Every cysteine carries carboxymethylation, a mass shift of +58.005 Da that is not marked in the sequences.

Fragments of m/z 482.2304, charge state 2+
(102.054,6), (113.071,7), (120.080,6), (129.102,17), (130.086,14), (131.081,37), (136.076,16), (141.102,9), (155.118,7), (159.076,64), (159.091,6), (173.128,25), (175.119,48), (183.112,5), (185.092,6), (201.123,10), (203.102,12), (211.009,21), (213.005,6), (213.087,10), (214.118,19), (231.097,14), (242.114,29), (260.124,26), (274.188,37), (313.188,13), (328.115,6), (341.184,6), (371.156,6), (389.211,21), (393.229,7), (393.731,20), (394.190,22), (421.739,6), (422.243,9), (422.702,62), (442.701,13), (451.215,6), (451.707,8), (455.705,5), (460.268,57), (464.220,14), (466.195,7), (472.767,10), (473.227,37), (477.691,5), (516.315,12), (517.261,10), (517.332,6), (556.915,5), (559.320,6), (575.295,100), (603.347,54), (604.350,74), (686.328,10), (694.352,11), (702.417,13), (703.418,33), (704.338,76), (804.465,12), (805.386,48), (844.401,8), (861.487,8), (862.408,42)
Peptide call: TGTEDWVR (near certain)
Formula: C41H62N12O15
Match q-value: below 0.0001
Observed mass: 962.446 Da
Peaks accounted for: y1 at 175.119, y2 at 274.188, y3 at 460.268, y4 at 575.295, y5 at 704.338, y6 at 805.386, y7 at 862.408, b2 at 159.076, b3 at 260.124, y5-18 at 686.328, y6-18(2+) at 394.190, y7-18 at 844.401, y7-18(2+) at 422.702, b3-18 at 242.114, b4-18 at 371.156, a2 at 131.081, p-18(2+) at 473.227, internal TE-28 at 203.102, internal TE-18 at 213.087, internal TE at 231.097, Imm-E at 102.054, Imm-W at 159.091

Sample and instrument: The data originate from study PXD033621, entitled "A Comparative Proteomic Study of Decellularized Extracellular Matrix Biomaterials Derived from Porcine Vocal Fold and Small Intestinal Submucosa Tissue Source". Sample origin: Sus scrofa. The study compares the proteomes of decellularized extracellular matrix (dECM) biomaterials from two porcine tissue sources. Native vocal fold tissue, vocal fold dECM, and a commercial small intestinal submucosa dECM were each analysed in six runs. Conditions of this sample: material: vocal fold; treatment: decellularized. Proteins were digested with trypsin. Mass spectrometer used: Orbitrap Fusion.